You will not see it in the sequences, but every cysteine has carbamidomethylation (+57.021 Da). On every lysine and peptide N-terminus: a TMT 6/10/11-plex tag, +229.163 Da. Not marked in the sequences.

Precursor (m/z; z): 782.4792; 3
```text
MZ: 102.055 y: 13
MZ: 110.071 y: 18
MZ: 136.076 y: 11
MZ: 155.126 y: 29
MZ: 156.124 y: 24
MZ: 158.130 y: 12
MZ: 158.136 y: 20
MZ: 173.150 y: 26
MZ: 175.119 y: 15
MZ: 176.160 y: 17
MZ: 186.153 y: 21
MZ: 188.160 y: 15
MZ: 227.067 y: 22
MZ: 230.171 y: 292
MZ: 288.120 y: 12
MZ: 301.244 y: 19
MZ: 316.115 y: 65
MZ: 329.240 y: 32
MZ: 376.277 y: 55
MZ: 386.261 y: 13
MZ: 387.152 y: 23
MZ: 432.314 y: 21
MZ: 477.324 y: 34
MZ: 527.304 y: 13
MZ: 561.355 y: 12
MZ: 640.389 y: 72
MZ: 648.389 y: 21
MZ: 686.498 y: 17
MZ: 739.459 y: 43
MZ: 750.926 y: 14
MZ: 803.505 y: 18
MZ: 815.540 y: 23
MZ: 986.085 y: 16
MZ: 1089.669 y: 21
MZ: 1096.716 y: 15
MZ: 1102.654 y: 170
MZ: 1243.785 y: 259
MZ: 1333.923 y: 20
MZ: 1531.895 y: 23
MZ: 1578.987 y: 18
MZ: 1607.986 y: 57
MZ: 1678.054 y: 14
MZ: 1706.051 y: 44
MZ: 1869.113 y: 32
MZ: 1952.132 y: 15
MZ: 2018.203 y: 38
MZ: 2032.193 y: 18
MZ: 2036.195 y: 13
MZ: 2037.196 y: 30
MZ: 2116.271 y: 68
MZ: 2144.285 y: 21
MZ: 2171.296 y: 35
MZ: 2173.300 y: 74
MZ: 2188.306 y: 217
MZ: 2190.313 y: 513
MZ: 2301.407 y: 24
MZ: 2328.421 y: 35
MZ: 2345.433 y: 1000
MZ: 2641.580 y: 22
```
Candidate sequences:
#1 VKETADFKVYTK | confident
PTMs: only the fixed ones; Precursor mass error: -0.8 ppm; Share of listed intensity explained: 56%; Bond coverage: 9 of 11; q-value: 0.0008; Measured neutral mass: 2344.416 Da
Annotated peaks:
```text
MZ: 102.055 y: 13 assignment: imm E
MZ: 110.071 y: 18 assignment: none
MZ: 136.076 y: 11 assignment: imm Y
MZ: 155.126 y: 29 assignment: none
MZ: 156.124 y: 24 assignment: none
MZ: 158.130 y: 12 assignment: none
MZ: 158.136 y: 20 assignment: none
MZ: 173.150 y: 26 assignment: none
MZ: 175.119 y: 15 assignment: none
MZ: 176.160 y: 17 assignment: none
MZ: 186.153 y: 21 assignment: none
MZ: 188.160 y: 15 assignment: none
MZ: 227.067 y: 22 assignment: none
MZ: 230.171 y: 292 assignment: intact tag
MZ: 288.120 y: 12 assignment: internal-TAD
MZ: 301.244 y: 19 assignment: a1
MZ: 316.115 y: 65 assignment: none
MZ: 329.240 y: 32 assignment: b1
MZ: 376.277 y: 55 assignment: y1
MZ: 386.261 y: 13 assignment: none
MZ: 387.152 y: 23 assignment: none
MZ: 432.314 y: 21 assignment: none
MZ: 477.324 y: 34 assignment: y2
MZ: 527.304 y: 13 assignment: none
MZ: 561.355 y: 12 assignment: none
MZ: 640.389 y: 72 assignment: y3
MZ: 648.389 y: 21 assignment: none
MZ: 686.498 y: 17 assignment: b2
MZ: 739.459 y: 43 assignment: y4
MZ: 750.926 y: 14 assignment: none
MZ: 803.505 y: 18 assignment: none
MZ: 815.540 y: 23 assignment: b3
MZ: 986.085 y: 16 assignment: none
MZ: 1089.669 y: 21 assignment: none
MZ: 1096.716 y: 15 assignment: y5
MZ: 1102.654 y: 170 assignment: b6
MZ: 1243.785 y: 259 assignment: y6
MZ: 1333.923 y: 20 assignment: none
MZ: 1531.895 y: 23 assignment: none
MZ: 1578.987 y: 18 assignment: none
MZ: 1607.986 y: 57 assignment: none
MZ: 1678.054 y: 14 assignment: a9
MZ: 1706.051 y: 44 assignment: b9
MZ: 1869.113 y: 32 assignment: b10
MZ: 1952.132 y: 15 assignment: none
MZ: 2018.203 y: 38 assignment: none
MZ: 2032.193 y: 18 assignment: none
MZ: 2036.195 y: 13 assignment: none
MZ: 2037.196 y: 30 assignment: none
MZ: 2116.271 y: 68 assignment: none
MZ: 2144.285 y: 21 assignment: none
MZ: 2171.296 y: 35 assignment: none
MZ: 2173.300 y: 74 assignment: none
MZ: 2188.306 y: 217 assignment: none
MZ: 2190.313 y: 513 assignment: none
MZ: 2301.407 y: 24 assignment: none
MZ: 2328.421 y: 35 assignment: none
MZ: 2345.433 y: 1000 assignment: precursor
MZ: 2641.580 y: 22 assignment: none
```

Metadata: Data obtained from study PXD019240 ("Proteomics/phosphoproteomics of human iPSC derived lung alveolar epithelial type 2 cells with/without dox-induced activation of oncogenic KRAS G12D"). This one is from Homo sapiens. Conditions of this sample: strain: iPSC line with NKX2-1 GFP and SFTPC tdTomato reporters; material: iPSC-derived alveolar epithelial type 2 cells; genotype: doxycycline-inducible KRAS G12D in AAVS1; extract: whole proteome; tmt mix: doxycycline vs vehicle. Digestion protease: trypsin. The instrument in this experiment was Q Exactive HF-X. Note that fragments of known charge are reported as if singly charged.